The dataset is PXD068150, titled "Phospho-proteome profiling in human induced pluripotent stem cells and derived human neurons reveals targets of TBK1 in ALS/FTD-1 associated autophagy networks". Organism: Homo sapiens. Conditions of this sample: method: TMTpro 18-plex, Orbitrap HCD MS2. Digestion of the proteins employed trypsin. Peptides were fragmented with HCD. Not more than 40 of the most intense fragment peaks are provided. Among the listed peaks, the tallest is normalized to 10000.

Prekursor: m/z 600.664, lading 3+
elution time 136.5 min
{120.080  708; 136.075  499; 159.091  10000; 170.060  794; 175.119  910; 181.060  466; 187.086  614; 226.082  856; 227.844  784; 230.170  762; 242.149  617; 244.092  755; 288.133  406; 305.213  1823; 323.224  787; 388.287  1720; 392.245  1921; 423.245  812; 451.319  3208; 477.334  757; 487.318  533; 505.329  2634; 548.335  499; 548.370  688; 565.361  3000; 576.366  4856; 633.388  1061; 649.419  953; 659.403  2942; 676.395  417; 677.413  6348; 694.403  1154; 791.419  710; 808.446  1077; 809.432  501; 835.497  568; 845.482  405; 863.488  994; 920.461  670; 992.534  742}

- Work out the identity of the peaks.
  159.091 Imm-W
226.082 int(EN-H2O)
244.092 int(EN)
288.133 int(TW)
305.213 whole tag
392.245 b1
451.319 y1
477.334 a2
487.318 b2-H2O
505.329 b2
548.335 y2-NH3
548.370 a3
565.361 y2
576.366 b3
649.419 a4
659.403 b4-H2O
676.395 y3-H2O
677.413 b4
694.403 y3
791.419 y4-NH3
808.446 y4
835.497 a5
845.482 b5-H2O
863.488 b5
920.461 y5-NH3
992.534 b6

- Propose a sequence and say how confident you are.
  (+304.21)-SLATWENENK(+304.21)
Assignment confidence: 99%
Alternative assignments: none

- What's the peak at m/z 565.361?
  m/z 565.361, ion y2, the last 2 residues (NK), charge 1+.

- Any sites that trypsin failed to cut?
  Missed sites: 0.